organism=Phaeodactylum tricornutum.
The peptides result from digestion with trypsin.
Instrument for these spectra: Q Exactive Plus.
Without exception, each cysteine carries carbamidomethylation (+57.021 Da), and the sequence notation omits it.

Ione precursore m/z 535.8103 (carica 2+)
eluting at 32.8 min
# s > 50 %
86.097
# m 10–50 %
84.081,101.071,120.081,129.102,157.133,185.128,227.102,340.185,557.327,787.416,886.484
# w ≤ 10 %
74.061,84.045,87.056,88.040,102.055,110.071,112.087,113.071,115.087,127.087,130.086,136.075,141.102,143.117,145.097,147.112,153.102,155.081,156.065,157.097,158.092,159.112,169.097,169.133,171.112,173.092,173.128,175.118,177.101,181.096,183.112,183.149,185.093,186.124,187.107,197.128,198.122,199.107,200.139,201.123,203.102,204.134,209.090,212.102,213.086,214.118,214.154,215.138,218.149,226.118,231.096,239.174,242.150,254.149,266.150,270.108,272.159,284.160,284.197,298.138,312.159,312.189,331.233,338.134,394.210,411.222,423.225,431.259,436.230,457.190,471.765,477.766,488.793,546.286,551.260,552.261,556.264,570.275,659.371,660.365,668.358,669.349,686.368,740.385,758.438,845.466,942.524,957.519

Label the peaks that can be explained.
mz,ion
147.112,y1 +K
218.149,y2 +A
331.233,y3 +I
557.327,y5 +PE
686.368,y6 +E
787.416,y7 +T
394.210,y7++
886.484,y8 +V
957.519,y9 +A
185.128,b2 +IA
284.197,b3 +V
740.385,b7
129.102,y1-H2O
130.086,y1-NH3
200.139,y2-H2O
201.123,y2-NH3
668.358,y6-H2O
669.349,y6-NH3
157.133,a2
143.117,internal AV-CO
171.112,internal AV
199.107,internal EP-CO
203.102,internal TE-CO
209.090,internal EP-H2O
213.086,internal TE-H2O
227.102,internal EP
231.096,internal TE
254.149,internal AVT-H2O
272.159,internal AVT
340.185,internal PEI
411.222,internal PEIA
457.190,internal TEPE
74.061,Imm-T
84.045,Imm-E-H2O
84.081,Imm-K-NH3
86.097,Imm-L/I
102.055,Imm-E

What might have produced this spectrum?
- IAVTEPEIAK 99%

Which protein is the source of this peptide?
Methionine synthase (METH, B7GBG7), residues 408 to 417.

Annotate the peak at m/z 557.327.
The peak at m/z 557.327 is assigned to y5, which represents the last 5 residues (PEIAK), charge 1+.